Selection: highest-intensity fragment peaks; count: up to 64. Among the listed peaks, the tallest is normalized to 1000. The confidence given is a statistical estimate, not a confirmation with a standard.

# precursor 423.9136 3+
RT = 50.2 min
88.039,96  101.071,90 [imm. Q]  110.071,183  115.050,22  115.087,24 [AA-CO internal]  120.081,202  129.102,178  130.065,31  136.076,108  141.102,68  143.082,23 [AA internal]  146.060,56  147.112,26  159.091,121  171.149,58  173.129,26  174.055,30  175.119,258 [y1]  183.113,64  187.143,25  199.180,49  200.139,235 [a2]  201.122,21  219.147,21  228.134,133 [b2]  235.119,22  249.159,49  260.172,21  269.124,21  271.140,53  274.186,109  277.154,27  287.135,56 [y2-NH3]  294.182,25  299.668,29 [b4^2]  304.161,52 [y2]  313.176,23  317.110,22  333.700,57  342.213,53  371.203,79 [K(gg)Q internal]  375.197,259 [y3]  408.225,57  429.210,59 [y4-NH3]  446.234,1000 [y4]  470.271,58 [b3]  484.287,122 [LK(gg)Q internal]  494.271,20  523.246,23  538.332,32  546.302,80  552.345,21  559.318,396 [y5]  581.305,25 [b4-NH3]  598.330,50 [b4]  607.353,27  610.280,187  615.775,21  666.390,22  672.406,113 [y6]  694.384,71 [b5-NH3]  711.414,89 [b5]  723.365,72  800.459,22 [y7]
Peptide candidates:
1) NLK(gg)QILAAER (confidence 0.99)
Elemental formula: C54H96N18O17
Error: -0.9 ppm
Matched intensity: 57%
Bond coverage: 8 of 9
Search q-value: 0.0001
Protein: INO80 complex subunit C (Ino80c, Q8BHA0)
Protein positions: 106-115
Species: Mus musculus

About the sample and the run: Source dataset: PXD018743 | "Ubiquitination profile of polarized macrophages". Taxon: Mus musculus. The sample: material: macrophages; treatment: interleukin-4; extract: K-ε-GG ubiquitin remnant peptide enrichment. Digestion of the proteins employed trypsin. Fragmentation: HCD; instrument: Q Exactive.